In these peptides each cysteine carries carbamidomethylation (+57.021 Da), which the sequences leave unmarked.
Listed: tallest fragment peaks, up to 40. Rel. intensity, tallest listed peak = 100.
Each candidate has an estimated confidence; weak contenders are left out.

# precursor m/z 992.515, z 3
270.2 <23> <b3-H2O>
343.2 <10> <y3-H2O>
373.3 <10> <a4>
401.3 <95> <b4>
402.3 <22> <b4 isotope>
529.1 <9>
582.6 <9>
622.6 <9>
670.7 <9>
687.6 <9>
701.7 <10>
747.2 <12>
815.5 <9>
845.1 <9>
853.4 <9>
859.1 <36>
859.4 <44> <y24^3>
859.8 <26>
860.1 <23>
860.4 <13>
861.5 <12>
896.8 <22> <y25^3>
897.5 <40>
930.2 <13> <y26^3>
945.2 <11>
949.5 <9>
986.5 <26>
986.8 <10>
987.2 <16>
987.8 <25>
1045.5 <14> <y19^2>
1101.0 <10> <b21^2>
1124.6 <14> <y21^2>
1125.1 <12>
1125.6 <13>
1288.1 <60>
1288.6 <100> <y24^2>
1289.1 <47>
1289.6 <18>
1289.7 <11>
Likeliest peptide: STVLPTEGTLQENVSEASKEVSEKAKTL (60%)

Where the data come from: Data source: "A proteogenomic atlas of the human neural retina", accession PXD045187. The sample under study is from Homo sapiens. Experimental condition: material: neural retina; clinical group: healthy (no visual impairment). Proteins were cut into peptides with chymotrypsin. What were the spectra measured on? timsTOF Pro 2. Expect fragment mass errors of up to 0.5 m/z.